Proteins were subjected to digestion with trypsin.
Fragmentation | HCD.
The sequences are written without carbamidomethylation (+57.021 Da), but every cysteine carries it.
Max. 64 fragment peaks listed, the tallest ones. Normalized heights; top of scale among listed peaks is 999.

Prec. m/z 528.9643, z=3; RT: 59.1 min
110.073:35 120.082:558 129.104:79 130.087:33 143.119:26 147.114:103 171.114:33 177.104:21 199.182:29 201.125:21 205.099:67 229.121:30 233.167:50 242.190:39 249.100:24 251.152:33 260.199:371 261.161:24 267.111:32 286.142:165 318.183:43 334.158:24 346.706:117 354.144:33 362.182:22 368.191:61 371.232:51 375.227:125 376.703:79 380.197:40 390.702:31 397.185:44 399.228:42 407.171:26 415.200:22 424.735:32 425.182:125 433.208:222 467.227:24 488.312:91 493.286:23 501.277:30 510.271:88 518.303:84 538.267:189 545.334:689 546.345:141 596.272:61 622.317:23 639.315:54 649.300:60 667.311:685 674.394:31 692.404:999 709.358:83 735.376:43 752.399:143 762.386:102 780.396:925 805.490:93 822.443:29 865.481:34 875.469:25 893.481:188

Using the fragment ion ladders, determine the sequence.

Precursor m/z 528.9643 at 3+ works out to 1583.871 Da neutral mass.

With water plus a proton (19.018) as the starting point, the y ladder from the C-terminus reads:
y1 147.114: +128.096 = K
y2 260.199: +113.085 = L/I
y3 375.227: +115.028 = D
y4 488.312: +113.085 = L/I
y5 545.334: +57.022 = G
y6 692.404: +147.070 = F
y7 805.490: +113.086 = L/I
MH+ exceeds the last y ion by 779.39, corresponding to a gap that this step does not resolve

b series, reading in from the N-terminus, initial value a proton (1.007):
b ion 425.182: +424.175 = a gap that this step does not resolve
b ion 538.267: +113.085 = L/I
b ion 667.311: +129.044 = E
b ion 780.396: +113.085 = L/I
b ion 893.481: +113.085 = L/I

These singly charged ions give only part of the sequence: <424.175>LELLFGLDLK. I and L are not distinguished.

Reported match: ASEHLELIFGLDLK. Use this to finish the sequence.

- ASEH: calculated 424.171, observed 424.175
Peptide mass: 1583.856 Da (calculated).

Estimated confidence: 0.99
Labelled peaks: {"y1": 147.114, "y2": 260.199, "y3": 375.227, "y4": 488.312, "y5": 545.334, "y6": 692.404, "y6^2+": 346.706, "y7": 805.490, "b4": 425.182, "b5": 538.267, "b6": 667.311, "b6^2+": 334.158, "b7": 780.396, "b7^2+": 390.702, "b8": 893.481, "y1-H2O": 129.104, "y1-NH3": 130.087, "y2-H2O": 242.190, "y6-H2O": 674.394, "b4-H2O": 407.171, "b6-H2O": 649.300, "b7-H2O": 762.386, "b8-H2O": 875.469, "a4": 397.185, "a5": 510.271, "a6": 639.315, "a7": 752.399, "a8": 865.481, "int. GL-CO": 143.119, "int. GL": 171.114, "int. FG-CO": 177.104, "int. LD-CO": 201.125, "int. FG": 205.099, "int. LD": 229.121, "int. IF-CO": 233.167, "int. EH-H2O": 249.100, "int. HL": 251.152, "int. IF": 261.161, "int. EH": 267.111, "int. GLD": 286.142, "int. IFG": 318.183, "int. SEH": 354.144, "int. EHL": 380.197, "int. GLDL": 399.228, "int. SEHL": 467.227, "H immonium": 110.073, "F immonium": 120.082}